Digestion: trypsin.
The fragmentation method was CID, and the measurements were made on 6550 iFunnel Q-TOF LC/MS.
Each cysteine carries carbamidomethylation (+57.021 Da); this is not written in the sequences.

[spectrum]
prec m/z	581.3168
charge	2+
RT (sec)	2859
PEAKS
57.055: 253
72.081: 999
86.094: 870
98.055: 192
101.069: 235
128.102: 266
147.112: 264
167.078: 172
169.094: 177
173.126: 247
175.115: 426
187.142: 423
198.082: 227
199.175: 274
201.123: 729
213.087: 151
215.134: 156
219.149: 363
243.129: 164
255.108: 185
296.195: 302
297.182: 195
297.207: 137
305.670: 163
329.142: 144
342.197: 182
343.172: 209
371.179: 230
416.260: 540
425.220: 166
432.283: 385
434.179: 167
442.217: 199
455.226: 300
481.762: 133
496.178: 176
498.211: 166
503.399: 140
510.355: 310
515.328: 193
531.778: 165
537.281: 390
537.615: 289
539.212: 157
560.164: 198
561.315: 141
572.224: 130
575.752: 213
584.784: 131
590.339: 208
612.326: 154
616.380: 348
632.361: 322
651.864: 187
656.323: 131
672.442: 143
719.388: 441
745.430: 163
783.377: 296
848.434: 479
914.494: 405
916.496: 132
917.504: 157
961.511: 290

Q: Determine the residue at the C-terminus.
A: Lysine [K].

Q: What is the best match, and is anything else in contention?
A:
1) VTIESAEATLK [90%]

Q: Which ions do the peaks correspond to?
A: 147.11 y(1), 432.28 y(4), 561.32 y(5), 632.36 y(6), 719.39 y(7), 848.43 y(8), 961.51 y(9), 531.78 y(10)^2+, 201.12 b(2), 296.20 b(3)-H2O, 783.38 b(8)-H2O, 173.13 a(2), 72.08 V immonium, 86.09 L/I immonium

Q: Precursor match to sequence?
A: The m/z calculates to 581.3217, so the error is -8.4 ppm.

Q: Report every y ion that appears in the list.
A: y1, y4, y5, y6, y7, y8, y9 and y10.